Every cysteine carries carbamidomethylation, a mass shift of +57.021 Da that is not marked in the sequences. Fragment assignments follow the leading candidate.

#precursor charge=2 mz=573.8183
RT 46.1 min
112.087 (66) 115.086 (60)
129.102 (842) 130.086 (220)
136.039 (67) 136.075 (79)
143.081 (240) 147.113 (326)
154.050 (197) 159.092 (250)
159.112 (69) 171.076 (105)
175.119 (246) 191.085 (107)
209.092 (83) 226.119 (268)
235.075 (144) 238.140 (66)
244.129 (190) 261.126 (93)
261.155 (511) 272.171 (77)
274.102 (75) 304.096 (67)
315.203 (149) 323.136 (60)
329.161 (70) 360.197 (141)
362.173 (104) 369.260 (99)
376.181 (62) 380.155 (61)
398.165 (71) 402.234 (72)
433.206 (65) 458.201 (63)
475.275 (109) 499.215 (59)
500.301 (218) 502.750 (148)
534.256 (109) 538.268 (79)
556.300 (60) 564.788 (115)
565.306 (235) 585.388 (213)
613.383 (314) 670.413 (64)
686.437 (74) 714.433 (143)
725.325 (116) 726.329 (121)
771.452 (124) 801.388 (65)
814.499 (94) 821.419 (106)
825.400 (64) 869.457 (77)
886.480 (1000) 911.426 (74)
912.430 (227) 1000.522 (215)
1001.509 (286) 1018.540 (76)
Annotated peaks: 147.113 y1 +K, 261.155 y2 +N, 376.181 y3 +D, 433.206 y4 +G, 534.256 y5 +T, 369.260 b3 +RVI, 500.301 b4 +M, 613.383 b5 +I, 714.433 b6 +T, 771.452 b7 +G, 886.480 b8 +D, 1000.522 b9 +N, 129.102 y1-H2O, 130.086 y1-NH3, 244.129 y2-NH3, 869.457 b8-NH3, 585.388 a5, 686.437 a6, 565.306 parent-NH3^2+, 274.102 internal TGD, 112.087 immonium R-NH3
Assignment: RVIMITGDNK
Assignment confidence: high
Chemical formula: C48H87N15O15S | Theoretical neutral mass: 1145.6227 Da | Bonds covered: 7 of 9 | Specificity: one end was not made by the enzyme | Residues whose order the peaks leave open: R1-I3

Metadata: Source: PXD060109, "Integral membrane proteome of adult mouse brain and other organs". The specimen is from Mus musculus. Cleavage enzyme: trypsin.